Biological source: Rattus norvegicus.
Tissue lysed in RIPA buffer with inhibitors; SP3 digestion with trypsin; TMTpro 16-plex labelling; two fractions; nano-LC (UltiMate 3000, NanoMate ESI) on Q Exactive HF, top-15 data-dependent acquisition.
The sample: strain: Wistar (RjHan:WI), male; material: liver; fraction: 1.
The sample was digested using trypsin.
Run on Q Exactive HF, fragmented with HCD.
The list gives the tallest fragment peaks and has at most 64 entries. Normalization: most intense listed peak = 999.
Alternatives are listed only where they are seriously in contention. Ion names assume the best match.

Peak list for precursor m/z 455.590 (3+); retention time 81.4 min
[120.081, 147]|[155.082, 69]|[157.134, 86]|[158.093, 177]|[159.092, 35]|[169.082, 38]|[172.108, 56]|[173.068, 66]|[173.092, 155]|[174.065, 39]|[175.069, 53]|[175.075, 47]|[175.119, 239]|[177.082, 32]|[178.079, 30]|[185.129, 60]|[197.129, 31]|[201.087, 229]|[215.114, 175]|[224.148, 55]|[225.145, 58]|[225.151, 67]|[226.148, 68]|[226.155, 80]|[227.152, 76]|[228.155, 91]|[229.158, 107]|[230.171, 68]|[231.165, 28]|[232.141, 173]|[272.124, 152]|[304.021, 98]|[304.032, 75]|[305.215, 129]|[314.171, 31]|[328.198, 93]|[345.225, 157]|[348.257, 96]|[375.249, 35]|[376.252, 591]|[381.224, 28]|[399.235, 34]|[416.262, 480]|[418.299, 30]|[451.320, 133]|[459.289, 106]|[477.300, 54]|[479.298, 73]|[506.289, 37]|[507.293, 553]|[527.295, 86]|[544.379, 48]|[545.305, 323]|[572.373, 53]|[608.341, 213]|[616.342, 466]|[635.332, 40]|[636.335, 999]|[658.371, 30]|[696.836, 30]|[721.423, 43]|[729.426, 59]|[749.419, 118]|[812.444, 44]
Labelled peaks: y1 (175.119), y2 (232.141), y3 (345.225), y4 (416.262), y5 (545.305), y6 (616.342), y7 (729.426), b1 (376.252), b2 (507.293), b3 (636.335), b4 (749.419), y1-NH3 (158.093), y2-NH3 (215.114), y3-NH3 (328.198), y4-NH3 (399.235), y5-H2O (527.295), a1 (348.257), a2 (479.298), a3 (608.341), a4 (721.423), int IA-CO (157.134), int AE-CO (173.092), int IA (185.129), int AE (201.087), int AEA (272.124), int EIA (314.171), intact tag (305.215)
Best candidate: [+304.2071]-AMEIAEALGR
Confidence: 99%
Modifications: a TMTpro tag on the N-terminus
Monoisotopic mass: 1363.7454 Da
Explained intensity: 73%
Residues the ladder does not order: none